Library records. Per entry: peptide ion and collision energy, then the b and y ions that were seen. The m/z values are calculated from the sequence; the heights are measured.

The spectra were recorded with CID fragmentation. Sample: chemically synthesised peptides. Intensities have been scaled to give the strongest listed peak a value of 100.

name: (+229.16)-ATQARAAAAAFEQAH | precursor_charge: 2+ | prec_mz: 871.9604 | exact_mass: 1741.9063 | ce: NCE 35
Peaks
m/z 301.207: 1 [b1]
m/z 355.172: 1 [y3]
m/z 484.215: 2 [y4]
m/z 485.785: 1 [b8²⁺]
m/z 521.304: 2 [b9²⁺]
m/z 530.314: 2 [b3]
m/z 556.822: 5 [b10²⁺]
m/z 601.351: 2 [b4]
m/z 630.357: 4 [b11²⁺]
m/z 631.283: 6 [y5]
m/z 694.878: 26 [b12²⁺]
m/z 702.321: 4 [y6]
m/z 721.860: 1 [y14²⁺]
m/z 757.452: 3 [b5]
m/z 758.907: 82 [b13²⁺]
m/z 773.358: 5 [y7]
m/z 794.426: 100 [b14²⁺]
m/z 828.489: 3 [b6]
m/z 844.395: 3 [y8]
m/z 899.526: 4 [b7]
m/z 915.432: 1 [y9]
m/z 970.563: 6 [b8]
m/z 986.469: 1 [y10]
m/z 1041.600: 9 [b9]
m/z 1112.637: 10 [b10]
m/z 1142.570: 1 [y11]
m/z 1213.607: 2 [y12]
m/z 1259.706: 7 [b11]
m/z 1341.666: 1 [y13]
m/z 1388.748: 12 [b12]
m/z 1442.714: 2 [y14]
m/z 1516.807: 7 [b13]
m/z 1587.844: 19 [b14]

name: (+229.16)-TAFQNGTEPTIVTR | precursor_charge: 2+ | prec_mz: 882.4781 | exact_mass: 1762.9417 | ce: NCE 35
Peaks
m/z 276.167: 2 [y2]
m/z 331.218: 12 [b1]
m/z 375.235: 6 [y3]
m/z 402.255: 20 [b2]
m/z 488.319: 2 [y4]
m/z 549.323: 21 [b3]
m/z 589.367: 1 [y5]
m/z 677.382: 24 [b4]
m/z 686.420: 100 [y6]
m/z 791.425: 26 [b5]
m/z 815.462: 9 [y7]
m/z 848.446: 11 [b6]
m/z 916.510: 9 [y8]
m/z 949.494: 15 [b7]
m/z 973.531: 34 [y9]
m/z 1078.537: 81 [b8]
m/z 1087.574: 32 [y10]
m/z 1175.589: 1 [b9]
m/z 1215.633: 22 [y11]
m/z 1276.637: 7 [b10]
m/z 1362.701: 22 [y12]
m/z 1389.721: 11 [b11]
m/z 1433.738: 25 [y13]
m/z 1488.790: 9 [b12]
m/z 1589.837: 6 [b13]

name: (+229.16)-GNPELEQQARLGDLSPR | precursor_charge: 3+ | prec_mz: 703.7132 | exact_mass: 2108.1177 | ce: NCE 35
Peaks
m/z 272.172: 2 [y2]
m/z 287.192: 1 [b1]
m/z 401.235: 6 [b2]
m/z 472.288: 69 [y4]
m/z 492.783: 1 [y9²⁺]
m/z 556.812: 1 [y10²⁺]
m/z 587.315: 1 [y5]
m/z 620.841: 19 [y11²⁺]
m/z 627.330: 10 [b4]
m/z 644.336: 4 [y6]
m/z 676.860: 11 [b10²⁺]
m/z 685.363: 2 [y12²⁺]
m/z 733.402: 2 [b11²⁺]
m/z 740.414: 4 [b5]
m/z 741.905: 15 [y13²⁺]
m/z 757.420: 3 [y7]
m/z 761.912: 1 [b12²⁺]
m/z 819.426: 100 [b13²⁺]
m/z 854.952: 8 [y15²⁺]
m/z 869.457: 10 [b6]
m/z 875.968: 3 [b14²⁺]
m/z 911.974: 3 [y16²⁺]
m/z 919.484: 15 [b15²⁺]
m/z 968.010: 5 [b16²⁺]
m/z 997.515: 2 [b7]
m/z 1482.802: 1 [y13]

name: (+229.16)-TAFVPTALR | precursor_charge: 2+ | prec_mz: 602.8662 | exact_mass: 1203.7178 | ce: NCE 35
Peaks
m/z 175.119: 10 [y1]
m/z 230.648: 19 [y4²⁺]
m/z 288.203: 2 [y2]
m/z 331.218: 23 [b1]
m/z 359.240: 2 [y3]
m/z 402.255: 21 [b2]
m/z 460.288: 2 [y4]
m/z 549.323: 41 [b3]
m/z 557.341: 47 [y5]
m/z 648.392: 100 [b4]
m/z 656.409: 18 [y6]
m/z 803.477: 36 [y7]
m/z 846.492: 11 [b6]
m/z 874.515: 43 [y8]
m/z 917.529: 27 [b7]
m/z 1030.613: 31 [b8]

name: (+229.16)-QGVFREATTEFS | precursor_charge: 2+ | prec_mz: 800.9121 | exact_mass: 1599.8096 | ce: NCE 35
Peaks
m/z 253.118: 1 [y2]
m/z 358.229: 6 [b1]
m/z 415.250: 4 [b2]
m/z 473.769: 7 [b6²⁺]
m/z 509.288: 3 [b7²⁺]
m/z 514.319: 10 [b3]
m/z 559.811: 5 [b8²⁺]
m/z 584.256: 2 [y5]
m/z 593.791: 1 [y10²⁺]
m/z 610.335: 11 [b9²⁺]
m/z 661.387: 27 [b4]
m/z 674.857: 100 [b10²⁺]
m/z 748.391: 58 [b11²⁺]
m/z 817.488: 2 [b5]
m/z 940.437: 2 [y8]
m/z 946.531: 2 [b6]
m/z 1017.568: 3 [b7]
m/z 1087.505: 5 [y9]
m/z 1118.616: 3 [b8]
m/z 1186.574: 2 [y10]
m/z 1219.663: 2 [b9]
m/z 1243.595: 12 [y11]
m/z 1348.706: 6 [b10]